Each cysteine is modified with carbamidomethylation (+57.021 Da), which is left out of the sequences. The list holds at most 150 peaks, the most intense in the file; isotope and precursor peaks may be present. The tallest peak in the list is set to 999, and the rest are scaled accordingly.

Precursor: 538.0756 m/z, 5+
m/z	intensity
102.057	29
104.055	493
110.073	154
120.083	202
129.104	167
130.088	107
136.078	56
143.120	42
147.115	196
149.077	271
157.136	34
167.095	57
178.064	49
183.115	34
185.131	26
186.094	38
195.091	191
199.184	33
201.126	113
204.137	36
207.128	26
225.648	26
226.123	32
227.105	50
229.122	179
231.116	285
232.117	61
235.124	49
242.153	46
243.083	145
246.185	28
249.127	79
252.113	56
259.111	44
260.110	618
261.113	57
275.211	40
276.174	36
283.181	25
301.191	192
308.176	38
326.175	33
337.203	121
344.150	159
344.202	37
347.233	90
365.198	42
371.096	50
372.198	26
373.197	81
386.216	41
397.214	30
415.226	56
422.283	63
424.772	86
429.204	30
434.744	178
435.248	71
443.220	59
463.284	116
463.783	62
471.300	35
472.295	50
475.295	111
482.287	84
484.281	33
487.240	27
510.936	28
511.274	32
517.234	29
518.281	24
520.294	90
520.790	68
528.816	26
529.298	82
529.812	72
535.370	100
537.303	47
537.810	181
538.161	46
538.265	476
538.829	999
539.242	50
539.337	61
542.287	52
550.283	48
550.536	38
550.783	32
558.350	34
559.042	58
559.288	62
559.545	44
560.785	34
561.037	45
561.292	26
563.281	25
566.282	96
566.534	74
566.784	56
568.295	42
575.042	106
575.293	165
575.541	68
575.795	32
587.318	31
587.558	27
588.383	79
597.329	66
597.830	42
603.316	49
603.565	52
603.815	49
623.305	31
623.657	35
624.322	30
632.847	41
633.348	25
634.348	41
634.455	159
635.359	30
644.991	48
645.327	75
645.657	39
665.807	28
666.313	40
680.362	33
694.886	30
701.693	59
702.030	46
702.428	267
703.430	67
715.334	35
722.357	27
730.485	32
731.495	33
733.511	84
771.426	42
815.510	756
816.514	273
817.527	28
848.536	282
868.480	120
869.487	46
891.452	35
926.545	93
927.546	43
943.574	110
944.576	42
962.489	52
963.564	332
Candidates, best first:
#1 EFIGHGIGPTM(+15.99)HEAPEVPHYGLPGK (almost certain)
Calculated mass: 2685.3010 Da
Precursor error: +15.1 ppm
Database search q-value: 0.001
Protein match: Methionine aminopeptidase (mapA, A0A2X0QEF2)
Position in protein: 167-191
Species: Brochothrix thermosphacta
Measured neutral mass: 2685.342 Da
Fragment matches: a1 at 102.057, imm(M) at 104.055, imm(H) at 110.073, imm(F) at 120.083, y1-H2O at 129.104, y1-NH3 at 130.088, imm(Y) at 136.078, y1 at 147.115, y2 at 204.137, a2 at 249.127, int(GHG) at 252.113, b2-H2O at 259.111, y3-H2O at 283.181, y3 at 301.191, int(IGH) at 308.176, int(PEV) at 326.175, int(IGHG) at 365.198, b3-H2O at 372.198, y7²⁺ at 386.216, int(APEV) at 397.214, y8²⁺ at 434.744, y8²⁺ iso1 at 435.248, y5 at 471.300, y9²⁺ at 484.281, y14³⁺ at 510.936, y14³⁺ iso1 at 511.274, b5-H2O at 566.282, int(PHYGL) at 568.295, y11²⁺ at 597.329, y11²⁺ iso1 at 597.830, b6-H2O at 623.305, y12²⁺ at 632.847, y12²⁺ iso1 at 633.348, y18³⁺ at 644.991, y18³⁺ iso1 at 645.327, y18³⁺ iso2 at 645.657, y20³⁺ at 701.693, y20³⁺ iso1 at 702.030, y7 at 771.426, y8 at 868.480, y8 iso1 at 869.487
Further peaks fit a co-eluting peptide: IDDVVLFKK [z=2] - b2 at 229.122, y2 at 275.211, b3 at 344.150, y3 at 422.283, b4 at 443.220, y4 at 535.370, b5 at 542.287, y6 at 733.511, y7 at 848.536, y8 at 963.564

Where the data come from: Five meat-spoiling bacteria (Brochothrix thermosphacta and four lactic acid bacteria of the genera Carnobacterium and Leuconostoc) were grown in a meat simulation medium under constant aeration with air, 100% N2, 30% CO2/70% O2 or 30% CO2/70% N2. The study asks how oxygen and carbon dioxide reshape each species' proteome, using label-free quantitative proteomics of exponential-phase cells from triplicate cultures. The sample: material: bacterial cells; medium: meat simulation medium; time: exponential growth phase. Digestion was done with trypsin. The mass spectrometer used was Q Exactive HF-X, with HCD as the fragmentation method.